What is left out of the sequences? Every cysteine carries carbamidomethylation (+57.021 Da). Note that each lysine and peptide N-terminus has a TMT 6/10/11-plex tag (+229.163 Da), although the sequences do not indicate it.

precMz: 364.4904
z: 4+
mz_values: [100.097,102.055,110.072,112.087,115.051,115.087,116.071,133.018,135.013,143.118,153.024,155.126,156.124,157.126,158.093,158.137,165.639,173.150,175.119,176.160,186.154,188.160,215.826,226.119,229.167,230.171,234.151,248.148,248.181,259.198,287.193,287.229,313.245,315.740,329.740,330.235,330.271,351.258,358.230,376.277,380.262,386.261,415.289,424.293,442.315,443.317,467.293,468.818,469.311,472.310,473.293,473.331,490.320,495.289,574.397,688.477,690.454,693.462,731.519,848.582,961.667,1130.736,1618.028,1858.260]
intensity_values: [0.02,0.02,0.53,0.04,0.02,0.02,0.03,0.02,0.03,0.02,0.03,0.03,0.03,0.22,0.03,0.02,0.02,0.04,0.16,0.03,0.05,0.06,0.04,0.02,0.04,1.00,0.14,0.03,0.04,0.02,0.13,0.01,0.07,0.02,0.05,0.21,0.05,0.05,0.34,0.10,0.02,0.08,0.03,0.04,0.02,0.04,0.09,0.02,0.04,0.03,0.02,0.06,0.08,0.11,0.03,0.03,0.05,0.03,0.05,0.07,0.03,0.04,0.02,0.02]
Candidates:
1. GAHLKNK 99%
Modified residues: only the fixed ones
Explained intensity: 56%
Organism: Homo sapiens
Measured neutral mass: 1453.932 Da
Fragment ions:
mz,ion
230.171,intact tag
110.072,imm(H)
358.230,b2
330.235,a2
287.193,b1
495.289,b3
376.277,y1
467.293,a3
490.320,y2
424.293,y3(2+)
248.148,b3(2+)
472.310,y2-H2O
259.198,a1
473.293,y2-NH3

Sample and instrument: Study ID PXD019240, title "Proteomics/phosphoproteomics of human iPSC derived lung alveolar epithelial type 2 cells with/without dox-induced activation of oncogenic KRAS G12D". Species of origin: Homo sapiens. Sample details: strain: iPSC line with NKX2-1 GFP and SFTPC tdTomato reporters; material: iPSC-derived alveolar epithelial type 2 cells; genotype: doxycycline-inducible KRAS G12D in AAVS1; extract: whole proteome; tmt mix: doxycycline vs vehicle. Enzyme: trypsin. MS used: Q Exactive HF-X. Fragments with a clear isotope pattern were recalculated as singly charged ions.